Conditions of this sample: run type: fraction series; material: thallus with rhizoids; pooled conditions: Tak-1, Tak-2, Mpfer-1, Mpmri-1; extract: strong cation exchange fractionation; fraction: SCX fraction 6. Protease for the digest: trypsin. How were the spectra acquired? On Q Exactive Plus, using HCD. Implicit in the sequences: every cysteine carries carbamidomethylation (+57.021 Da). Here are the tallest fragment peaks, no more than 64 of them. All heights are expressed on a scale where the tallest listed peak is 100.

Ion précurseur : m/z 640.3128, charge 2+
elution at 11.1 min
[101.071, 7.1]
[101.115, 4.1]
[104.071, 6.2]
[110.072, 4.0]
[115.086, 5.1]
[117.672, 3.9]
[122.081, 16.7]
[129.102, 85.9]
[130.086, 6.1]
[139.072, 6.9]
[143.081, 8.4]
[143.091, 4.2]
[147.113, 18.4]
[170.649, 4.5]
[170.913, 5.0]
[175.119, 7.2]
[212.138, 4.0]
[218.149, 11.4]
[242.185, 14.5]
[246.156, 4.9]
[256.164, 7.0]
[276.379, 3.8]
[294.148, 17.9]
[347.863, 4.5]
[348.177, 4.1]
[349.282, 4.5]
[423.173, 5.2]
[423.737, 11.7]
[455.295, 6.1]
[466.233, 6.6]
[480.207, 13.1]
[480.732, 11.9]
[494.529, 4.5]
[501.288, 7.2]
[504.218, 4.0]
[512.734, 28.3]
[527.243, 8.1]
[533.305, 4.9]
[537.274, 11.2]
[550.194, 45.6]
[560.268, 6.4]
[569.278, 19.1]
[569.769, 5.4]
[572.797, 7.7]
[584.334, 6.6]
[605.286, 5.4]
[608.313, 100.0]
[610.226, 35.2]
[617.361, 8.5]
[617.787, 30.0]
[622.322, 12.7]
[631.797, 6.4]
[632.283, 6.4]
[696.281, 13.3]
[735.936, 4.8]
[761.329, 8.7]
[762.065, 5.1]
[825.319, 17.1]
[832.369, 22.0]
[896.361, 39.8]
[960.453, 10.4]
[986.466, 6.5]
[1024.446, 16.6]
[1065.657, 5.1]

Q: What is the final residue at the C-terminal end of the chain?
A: K = lysine.

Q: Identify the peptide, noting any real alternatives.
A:
- AAIKAESEGEM[Oxidation]K (prob. 99%)

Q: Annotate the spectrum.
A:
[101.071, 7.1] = unassigned
[101.115, 4.1] = unassigned
[104.071, 6.2] = unassigned
[110.072, 4.0] = unassigned
[115.086, 5.1] = a2
[117.672, 3.9] = unassigned
[122.081, 16.7] = unassigned
[129.102, 85.9] = y1-H2O
[130.086, 6.1] = y1-NH3
[139.072, 6.9] = unassigned
[143.081, 8.4] = b2
[143.091, 4.2] = unassigned
[147.113, 18.4] = y1
[170.649, 4.5] = unassigned
[170.913, 5.0] = unassigned
[175.119, 7.2] = unassigned
[212.138, 4.0] = unassigned
[218.149, 11.4] = unassigned
[242.185, 14.5] = unassigned
[246.156, 4.9] = unassigned
[256.164, 7.0] = b3
[276.379, 3.8] = unassigned
[294.148, 17.9] = y2
[347.863, 4.5] = unassigned
[348.177, 4.1] = unassigned
[349.282, 4.5] = unassigned
[423.173, 5.2] = unassigned
[423.737, 11.7] = unassigned
[455.295, 6.1] = b5
[466.233, 6.6] = unassigned
[480.207, 13.1] = y4
[480.732, 11.9] = y9-CH4SO^2
[494.529, 4.5] = unassigned
[501.288, 7.2] = unassigned
[504.218, 4.0] = y9-NH3^2
[512.734, 28.3] = y9^2
[527.243, 8.1] = unassigned
[533.305, 4.9] = unassigned
[537.274, 11.2] = y10-CH4SO^2
[550.194, 45.6] = unassigned
[560.268, 6.4] = y10-H2O^2
[569.278, 19.1] = y10^2
[569.769, 5.4] = unassigned
[572.797, 7.7] = unassigned
[584.334, 6.6] = b6
[605.286, 5.4] = unassigned
[608.313, 100.0] = precursor-CH4SO^2
[610.226, 35.2] = unassigned
[617.361, 8.5] = unassigned
[617.787, 30.0] = unassigned
[622.322, 12.7] = unassigned
[631.797, 6.4] = precursor-NH3^2
[632.283, 6.4] = y6-CH4SO
[696.281, 13.3] = y6
[735.936, 4.8] = unassigned
[761.329, 8.7] = y7-CH4SO
[762.065, 5.1] = unassigned
[825.319, 17.1] = y7
[832.369, 22.0] = y8-CH4SO
[896.361, 39.8] = y8
[960.453, 10.4] = y9-CH4SO
[986.466, 6.5] = b10
[1024.446, 16.6] = y9
[1065.657, 5.1] = unassigned